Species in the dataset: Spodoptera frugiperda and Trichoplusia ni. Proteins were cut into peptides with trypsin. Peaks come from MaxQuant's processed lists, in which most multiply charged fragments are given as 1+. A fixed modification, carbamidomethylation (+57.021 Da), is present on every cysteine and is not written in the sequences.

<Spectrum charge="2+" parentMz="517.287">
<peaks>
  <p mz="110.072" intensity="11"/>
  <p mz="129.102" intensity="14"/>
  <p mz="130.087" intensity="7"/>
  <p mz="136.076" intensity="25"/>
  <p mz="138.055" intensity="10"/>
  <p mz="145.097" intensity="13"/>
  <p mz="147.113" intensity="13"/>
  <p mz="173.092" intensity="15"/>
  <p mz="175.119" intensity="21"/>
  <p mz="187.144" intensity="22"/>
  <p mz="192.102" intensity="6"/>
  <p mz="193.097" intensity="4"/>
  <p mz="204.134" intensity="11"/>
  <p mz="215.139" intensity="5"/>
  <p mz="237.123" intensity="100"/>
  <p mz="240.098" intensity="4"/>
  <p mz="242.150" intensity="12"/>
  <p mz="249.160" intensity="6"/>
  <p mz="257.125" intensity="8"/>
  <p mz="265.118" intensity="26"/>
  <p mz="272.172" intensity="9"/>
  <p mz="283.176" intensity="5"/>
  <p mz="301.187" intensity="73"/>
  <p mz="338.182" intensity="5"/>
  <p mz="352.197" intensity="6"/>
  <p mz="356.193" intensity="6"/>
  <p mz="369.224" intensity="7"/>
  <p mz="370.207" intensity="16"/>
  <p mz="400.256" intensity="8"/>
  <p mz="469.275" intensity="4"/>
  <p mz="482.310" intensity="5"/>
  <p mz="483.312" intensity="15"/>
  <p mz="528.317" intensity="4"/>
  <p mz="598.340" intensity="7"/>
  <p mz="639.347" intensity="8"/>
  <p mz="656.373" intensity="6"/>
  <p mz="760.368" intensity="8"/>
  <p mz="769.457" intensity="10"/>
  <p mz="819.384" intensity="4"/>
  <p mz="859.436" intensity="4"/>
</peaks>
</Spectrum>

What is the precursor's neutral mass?
Neutral mass: 1032.559 Da; formula: (m/z − 1.00728) × 2.

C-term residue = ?
Lysine, written K.

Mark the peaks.
m/z 147.113: y1
m/z 204.134: y2
m/z 301.187: y3
m/z 400.256: y4
m/z 528.317: y5
m/z 656.373: y6
m/z 769.457: y7
m/z 265.118: b2
m/z 129.102: y1-H2O
m/z 130.087: y1-NH3
m/z 283.176: y3-H2O
m/z 639.347: y6-NH3
m/z 237.123: a2
m/z 242.150: internal-IQ
m/z 257.125: internal-QQ
m/z 356.193: internal-QQV
m/z 370.207: internal-IQQ
m/z 469.275: internal-IQQV
m/z 136.076: imm. Y

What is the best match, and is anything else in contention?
{"TYIQQVPGK": "confident"}